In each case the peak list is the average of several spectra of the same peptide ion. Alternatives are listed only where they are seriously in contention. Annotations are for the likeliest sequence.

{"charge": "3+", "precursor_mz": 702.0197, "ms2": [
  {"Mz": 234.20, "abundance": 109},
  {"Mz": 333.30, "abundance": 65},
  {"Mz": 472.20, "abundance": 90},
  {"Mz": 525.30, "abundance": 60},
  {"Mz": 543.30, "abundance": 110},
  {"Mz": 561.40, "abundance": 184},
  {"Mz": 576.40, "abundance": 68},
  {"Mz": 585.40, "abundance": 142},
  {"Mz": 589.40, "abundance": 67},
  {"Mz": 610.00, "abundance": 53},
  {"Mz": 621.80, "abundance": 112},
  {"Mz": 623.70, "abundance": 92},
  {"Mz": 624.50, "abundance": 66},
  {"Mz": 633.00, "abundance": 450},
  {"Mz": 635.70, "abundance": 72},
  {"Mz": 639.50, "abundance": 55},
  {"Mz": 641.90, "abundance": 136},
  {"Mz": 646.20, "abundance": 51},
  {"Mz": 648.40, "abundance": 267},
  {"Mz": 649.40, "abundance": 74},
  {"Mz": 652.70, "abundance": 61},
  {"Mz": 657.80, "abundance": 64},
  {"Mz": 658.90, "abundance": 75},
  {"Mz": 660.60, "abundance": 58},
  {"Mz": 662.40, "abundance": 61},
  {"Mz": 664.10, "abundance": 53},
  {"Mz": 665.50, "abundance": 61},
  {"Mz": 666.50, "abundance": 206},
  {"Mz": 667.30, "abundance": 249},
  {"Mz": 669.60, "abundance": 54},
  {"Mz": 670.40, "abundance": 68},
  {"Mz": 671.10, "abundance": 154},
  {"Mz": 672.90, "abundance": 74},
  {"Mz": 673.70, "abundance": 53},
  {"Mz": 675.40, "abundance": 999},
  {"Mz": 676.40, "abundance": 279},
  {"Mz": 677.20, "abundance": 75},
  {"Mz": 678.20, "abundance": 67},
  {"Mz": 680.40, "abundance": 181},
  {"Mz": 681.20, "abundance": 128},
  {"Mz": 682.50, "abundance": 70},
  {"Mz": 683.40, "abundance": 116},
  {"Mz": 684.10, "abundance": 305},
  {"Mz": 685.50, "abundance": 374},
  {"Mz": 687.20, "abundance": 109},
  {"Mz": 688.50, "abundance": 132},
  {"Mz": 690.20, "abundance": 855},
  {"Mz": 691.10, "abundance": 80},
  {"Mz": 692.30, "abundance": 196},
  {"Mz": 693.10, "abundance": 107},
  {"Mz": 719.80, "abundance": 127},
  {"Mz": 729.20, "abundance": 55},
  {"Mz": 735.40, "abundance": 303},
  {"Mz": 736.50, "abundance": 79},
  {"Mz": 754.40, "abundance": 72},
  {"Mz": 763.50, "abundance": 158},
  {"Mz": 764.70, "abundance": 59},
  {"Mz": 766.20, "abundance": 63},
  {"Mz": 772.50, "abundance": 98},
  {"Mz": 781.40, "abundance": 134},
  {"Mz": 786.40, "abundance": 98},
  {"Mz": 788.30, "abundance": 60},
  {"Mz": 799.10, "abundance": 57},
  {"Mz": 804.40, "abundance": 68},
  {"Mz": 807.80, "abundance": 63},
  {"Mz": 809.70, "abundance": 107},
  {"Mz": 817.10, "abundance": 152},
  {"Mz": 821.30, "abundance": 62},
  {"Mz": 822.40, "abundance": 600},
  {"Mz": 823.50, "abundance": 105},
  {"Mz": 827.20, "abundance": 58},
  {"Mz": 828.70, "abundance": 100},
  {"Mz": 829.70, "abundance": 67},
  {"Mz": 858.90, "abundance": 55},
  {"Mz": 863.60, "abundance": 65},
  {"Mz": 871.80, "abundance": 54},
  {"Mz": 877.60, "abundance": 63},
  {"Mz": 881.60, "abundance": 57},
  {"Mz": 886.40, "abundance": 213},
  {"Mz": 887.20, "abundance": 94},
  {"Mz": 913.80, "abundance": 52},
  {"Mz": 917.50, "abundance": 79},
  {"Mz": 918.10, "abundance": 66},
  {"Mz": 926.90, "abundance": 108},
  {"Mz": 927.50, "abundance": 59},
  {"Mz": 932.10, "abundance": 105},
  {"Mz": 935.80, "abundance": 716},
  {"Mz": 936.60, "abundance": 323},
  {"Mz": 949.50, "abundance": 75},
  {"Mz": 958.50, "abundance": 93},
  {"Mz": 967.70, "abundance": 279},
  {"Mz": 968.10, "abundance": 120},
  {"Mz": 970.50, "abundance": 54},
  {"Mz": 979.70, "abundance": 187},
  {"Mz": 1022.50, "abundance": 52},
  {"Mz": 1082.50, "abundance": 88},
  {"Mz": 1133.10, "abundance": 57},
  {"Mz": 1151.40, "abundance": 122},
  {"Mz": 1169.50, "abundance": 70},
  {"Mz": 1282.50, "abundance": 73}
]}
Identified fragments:
234.20,y2 +SK
333.30,y3 +V
561.40,y5 +DL
648.40,y6 +S
735.40,y7 +S
822.40,y8 +S
1022.50,y10 +SI
658.90,y12^2+ +FF
781.40,y15^2+ +GST
817.10,y16^2+ +A
881.60,y17^2+ +E
932.10,y18^2+ +T
967.70,y19^2+ +A
472.20,b5
543.30,b6 +A
687.20,b8 +GS
788.30,b9 +T
1082.50,b11 +FF
641.90,b13^2+ +SI
685.50,b14^2+ +S
886.40,b18^2+
979.70,b20^2+ +VS
525.30,b6-H2O
633.00,b13-H2O^2+
763.50,b16-H2O^2+
585.40,y11^2+ or b12^2+
772.50,b16^2+ or y15-H2O^2+
935.80,y9 or b19^2+
649.40,y6 M+1
736.50,y7 M+1
823.50,y8 M+1
Call: AVATEAGSTFFSISSSDLVSK
Confidence: 0.99
Modifications: none; Chemical formula: C92H146N22O34; Monoisotopic mass: 2103.0372 Da; Explained intensity: 41%; Bonds covered: 15 of 20; Protein: Suppressor protein of bem1/bed5 double mutants (vps4, Q09803); Organism: Schizosaccharomyces pombe

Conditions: Origin (species): Schizosaccharomyces pombe. Fragmentation mode: CID. MS2 resolution: low (0.5 m/z tolerance).